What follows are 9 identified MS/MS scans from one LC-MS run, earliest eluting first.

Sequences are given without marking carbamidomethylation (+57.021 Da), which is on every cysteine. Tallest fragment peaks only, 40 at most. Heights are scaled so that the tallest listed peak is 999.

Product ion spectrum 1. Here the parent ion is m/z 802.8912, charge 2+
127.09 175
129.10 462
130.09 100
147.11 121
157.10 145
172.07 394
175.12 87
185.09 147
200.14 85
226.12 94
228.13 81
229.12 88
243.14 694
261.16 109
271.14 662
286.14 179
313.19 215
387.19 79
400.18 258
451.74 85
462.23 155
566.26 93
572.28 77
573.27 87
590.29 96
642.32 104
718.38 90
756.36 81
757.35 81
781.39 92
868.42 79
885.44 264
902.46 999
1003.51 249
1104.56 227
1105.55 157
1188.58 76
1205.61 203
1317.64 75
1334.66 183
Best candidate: (carb)-AGVETTTPSKQSNNK
Confidence: 90%
Formula: C64H109N21O27; Monoisotopic mass: 1603.7802 Da; Intensity explained: 85%
Peak labels:
- y1-18, 129.10
- y1-17, 130.09
- y1, 147.11
- int. GV, 157.10
- b2, 172.07
- int. PS, 185.09
- int. VE, 229.12
- a3, 243.14
- y2, 261.16
- b3, 271.14
- int. GVE, 286.14
- int. PSK, 313.19
- int. GVET, 387.19
- b4, 400.18
- y8^2+, 451.74
- y4, 462.23
- b11^2+, 572.28
- y5-17, 573.27
- y5, 590.29
- int. PSKQSN, 642.32
- y6, 718.38
- y8-17, 885.44
- y8, 902.46
- y9, 1003.51
- y10, 1104.56
- y11-17, 1188.58
- y11, 1205.61
- y12, 1334.66

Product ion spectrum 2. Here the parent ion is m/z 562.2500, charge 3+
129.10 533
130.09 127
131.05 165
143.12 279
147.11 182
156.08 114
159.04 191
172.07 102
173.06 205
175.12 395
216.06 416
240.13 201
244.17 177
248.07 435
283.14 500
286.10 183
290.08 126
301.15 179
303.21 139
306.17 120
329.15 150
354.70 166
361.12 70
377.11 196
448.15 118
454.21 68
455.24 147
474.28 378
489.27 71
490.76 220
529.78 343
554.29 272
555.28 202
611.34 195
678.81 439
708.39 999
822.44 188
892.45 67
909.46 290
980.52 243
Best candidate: (carb)-DGISCEASNPHGNKR
Confidence: 90%
Formula: C65H105N25O26S; Monoisotopic mass: 1683.7383 Da; Intensity explained: 64%
Peak labels:
- a1, 131.05
- b1, 159.04
- int. GN, 172.07
- y1, 175.12
- b2, 216.06
- int. SC, 248.07
- int. CE, 290.08
- a3, 301.15
- y2, 303.21
- y5^2+, 306.17
- b3, 329.15
- y6^2+, 354.70
- int. CEA, 361.12
- int. SCE, 377.11
- int. SCEA, 448.15
- y8^2+, 455.24
- y4, 474.28
- y9^2+, 490.76
- y10^2+, 555.28
- y5, 611.34
- y12^2+, 678.81
- y6, 708.39
- y7, 822.44
- y8-17, 892.45
- y8, 909.46

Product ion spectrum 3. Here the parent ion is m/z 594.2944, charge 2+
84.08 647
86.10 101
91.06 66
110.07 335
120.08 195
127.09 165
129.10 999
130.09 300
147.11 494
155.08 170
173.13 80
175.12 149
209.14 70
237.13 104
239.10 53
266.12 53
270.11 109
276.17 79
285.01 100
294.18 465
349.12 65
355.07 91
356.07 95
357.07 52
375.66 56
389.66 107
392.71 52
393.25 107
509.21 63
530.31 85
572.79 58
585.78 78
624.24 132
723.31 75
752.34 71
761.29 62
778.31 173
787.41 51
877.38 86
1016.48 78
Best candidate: (carb)-KDNEQHVFK
Confidence: 99%
Formula: C51H78N16O17; Monoisotopic mass: 1186.5731 Da; Intensity explained: 72%
Peak labels:
- immonium K-17, 84.08
- immonium H, 110.07
- immonium F, 120.08
- y1-18, 129.10
- y1-17, 130.09
- y1, 147.11
- int. HV-28, 209.14
- int. HV, 237.13
- int. QH, 266.12
- b2-17, 270.11
- y2-18, 276.17
- y2, 294.18
- b6-17^2+, 389.66
- y3, 393.25
- y4, 530.31
- precursor-17^2+, 585.78
- b6-17, 778.31
- y6, 787.41
- b7-17, 877.38
- y8, 1016.48

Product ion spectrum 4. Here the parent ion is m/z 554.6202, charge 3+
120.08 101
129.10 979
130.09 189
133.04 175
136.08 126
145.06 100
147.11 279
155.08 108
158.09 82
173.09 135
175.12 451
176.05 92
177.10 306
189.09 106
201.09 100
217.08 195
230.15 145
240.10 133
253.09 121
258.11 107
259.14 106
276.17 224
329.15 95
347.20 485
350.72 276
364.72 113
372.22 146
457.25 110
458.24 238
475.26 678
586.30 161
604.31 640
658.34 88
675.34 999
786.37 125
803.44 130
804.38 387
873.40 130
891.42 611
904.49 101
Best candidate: (carb)-TKKQELSEAEQATR
Confidence: 99%
Formula: C67H116N22O27; Monoisotopic mass: 1660.8380 Da; Intensity explained: 66%
Peak labels:
- b1, 145.06
- int. AT-18, 155.08
- y1-17, 158.09
- int. AT, 173.09
- y1, 175.12
- int. SE-28, 189.09
- int. EA, 201.09
- int. SE, 217.08
- int. QE-18, 240.10
- int. QE, 258.11
- y2-17, 259.14
- y2, 276.17
- int. AEQ, 329.15
- y3, 347.20
- y4-18, 457.25
- y4-17, 458.24
- y4, 475.26
- y5-18, 586.30
- y5, 604.31
- y6, 675.34
- y7-18, 786.37
- y7, 804.38
- y8-18, 873.40
- y8, 891.42

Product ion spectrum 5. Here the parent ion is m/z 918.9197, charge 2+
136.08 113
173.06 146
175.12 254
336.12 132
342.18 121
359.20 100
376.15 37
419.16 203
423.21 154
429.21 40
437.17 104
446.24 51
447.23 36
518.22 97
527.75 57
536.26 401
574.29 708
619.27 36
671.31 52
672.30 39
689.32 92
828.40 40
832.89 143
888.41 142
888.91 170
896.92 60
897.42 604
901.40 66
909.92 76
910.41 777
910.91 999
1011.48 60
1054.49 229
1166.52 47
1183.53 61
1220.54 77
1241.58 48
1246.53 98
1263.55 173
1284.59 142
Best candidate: (carb)-EYTVTEPERDGASPSR
Confidence: 99%
Formula: C75H117N23O31; Monoisotopic mass: 1835.8286 Da; Intensity explained: 80%
Peak labels:
- immonium Y, 136.08
- b1, 173.06
- y1, 175.12
- b2, 336.12
- y3-17, 342.18
- y3, 359.20
- b3-18, 419.16
- y8^2+, 423.21
- y4-17, 429.21
- b3, 437.17
- y4, 446.24
- b4-18, 518.22
- y10-17^2+, 527.75
- y10^2+, 536.26
- y6, 574.29
- b5-18, 619.27
- y7-18, 671.31
- y7, 689.32
- y8-17, 828.40
- y15^2+, 832.89
- precursor-18^2+, 909.92
- precursor-17^2+, 910.41
- precursor-17^2+ isotope, 910.91
- y10-17, 1054.49
- y11-17, 1183.53
- b10-17, 1246.53
- b10, 1263.55
- y12-17, 1284.59

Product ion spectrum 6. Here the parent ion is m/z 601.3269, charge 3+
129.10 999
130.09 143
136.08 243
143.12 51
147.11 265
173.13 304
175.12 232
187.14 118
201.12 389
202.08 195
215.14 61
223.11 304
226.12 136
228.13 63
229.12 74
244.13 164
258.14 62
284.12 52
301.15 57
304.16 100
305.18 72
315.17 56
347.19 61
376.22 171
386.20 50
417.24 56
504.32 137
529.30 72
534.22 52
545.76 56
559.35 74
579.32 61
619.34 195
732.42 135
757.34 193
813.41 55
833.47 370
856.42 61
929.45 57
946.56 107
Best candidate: (carb)-DKVQAGDVITIDKATGK
Confidence: 99%
Formula: C76H132N22O28; Monoisotopic mass: 1800.9581 Da; Intensity explained: 49%
Peak labels:
- y1-18, 129.10
- y1-17, 130.09
- y1, 147.11
- y3, 305.18
- int. DKA, 315.17
- y4, 376.22
- b3, 386.20
- y8^2+, 417.24
- y5, 504.32
- y6, 619.34
- y7, 732.42
- b7, 757.34
- y8, 833.47
- b8, 856.42
- y9, 946.56

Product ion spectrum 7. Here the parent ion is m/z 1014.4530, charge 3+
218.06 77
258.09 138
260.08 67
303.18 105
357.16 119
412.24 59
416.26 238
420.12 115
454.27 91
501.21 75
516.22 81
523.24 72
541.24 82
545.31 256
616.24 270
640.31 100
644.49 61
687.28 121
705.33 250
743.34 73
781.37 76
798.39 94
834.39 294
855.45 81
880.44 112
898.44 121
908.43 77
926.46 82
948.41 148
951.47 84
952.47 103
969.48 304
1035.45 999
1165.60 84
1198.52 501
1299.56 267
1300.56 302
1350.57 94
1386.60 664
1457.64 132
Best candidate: (carb)-KSPCPSVVAPVCGSDASTYSNECELQR
Confidence: 99%
Formula: C123H197N37O47S3; Monoisotopic mass: 3040.3325 Da; Intensity explained: 88%
Peak labels:
- int. CG, 218.06
- int. PC, 258.09
- int. GSD, 260.08
- y2, 303.18
- int. PVC, 357.16
- y3, 416.26
- int. CGSD, 420.12
- int. PSVVA, 454.27
- int. PVCGS, 501.21
- b4, 516.22
- int. PCPSV, 541.24
- y4, 545.31
- int. PVCGSD, 616.24
- int. PCPSVV, 640.31
- y5, 705.33
- b7-18, 781.37
- y6, 834.39
- b8-18, 880.44
- b8, 898.44
- y7, 948.41
- b9-18, 951.47
- b9-17, 952.47
- b9, 969.48
- y8, 1035.45
- b11, 1165.60
- y9, 1198.52
- y10, 1299.56
- y10 isotope, 1300.56
- y11, 1386.60
- y12, 1457.64

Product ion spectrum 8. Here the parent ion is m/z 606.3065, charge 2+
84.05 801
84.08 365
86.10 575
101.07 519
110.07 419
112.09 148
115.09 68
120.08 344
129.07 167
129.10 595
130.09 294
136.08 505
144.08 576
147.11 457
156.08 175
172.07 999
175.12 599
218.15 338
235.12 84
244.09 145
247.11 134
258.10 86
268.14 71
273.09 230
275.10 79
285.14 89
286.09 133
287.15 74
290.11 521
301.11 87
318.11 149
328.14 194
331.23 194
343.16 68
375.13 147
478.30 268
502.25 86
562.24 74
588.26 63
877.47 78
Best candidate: (carb)-QYGNEVFLAK
Confidence: 99%
Formula: C55H82N14O17; Monoisotopic mass: 1210.5982 Da; Intensity explained: 68%
Peak labels:
- immonium E-18, 84.05
- immonium K-17, 84.08
- immonium L/I, 86.10
- immonium Q, 101.07
- immonium F, 120.08
- y1-18, 129.10
- y1-17, 130.09
- immonium Y, 136.08
- a1, 144.08
- y1, 147.11
- b1, 172.07
- y2, 218.15
- int. NE, 244.09
- int. GNE, 301.11
- b2-17, 318.11
- y3, 331.23
- int. NEV, 343.16
- b3-17, 375.13
- y4, 478.30

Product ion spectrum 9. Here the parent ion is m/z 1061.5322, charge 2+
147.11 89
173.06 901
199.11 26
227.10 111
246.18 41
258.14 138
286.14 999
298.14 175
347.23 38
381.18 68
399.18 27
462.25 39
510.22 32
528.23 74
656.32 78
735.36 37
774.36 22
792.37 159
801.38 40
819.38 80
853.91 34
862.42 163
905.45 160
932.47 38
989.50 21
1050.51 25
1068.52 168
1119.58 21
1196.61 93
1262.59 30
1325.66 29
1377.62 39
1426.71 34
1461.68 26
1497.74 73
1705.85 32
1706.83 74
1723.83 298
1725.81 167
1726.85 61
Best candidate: (carb)-ELIPEATEKYLGGTDDTVK
Confidence: 99%
Formula: C92H148N22O35; Monoisotopic mass: 2121.0477 Da; Intensity explained: 84%
Peak labels:
- y1, 147.11
- b1, 173.06
- int. PE-28, 199.11
- int. PE, 227.10
- y2, 246.18
- a2, 258.14
- b2, 286.14
- int. PEA, 298.14
- y3, 347.23
- y4, 462.25
- int. PEATE, 528.23
- int. PEATEK, 656.32
- y7, 735.36
- y8-18, 774.36
- y8, 792.37
- y16-17^2+, 853.91
- y16^2+, 862.42
- y9, 905.45
- y10-18, 1050.51
- y10, 1068.52
- y11, 1196.61
- y12, 1325.66
- y13, 1426.71
- y14, 1497.74
- y16, 1723.83

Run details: Sampled organism(s): Homo sapiens. Conditions of this sample: material: lung tissue; clinical group: adjacent non-tumor lung; method: label-free LC-MS/MS, Q Exactive, basic reversed-phase fractionation; fraction: bRPLC fraction 09. Cleavage enzyme: trypsin. Fragmentation: HCD.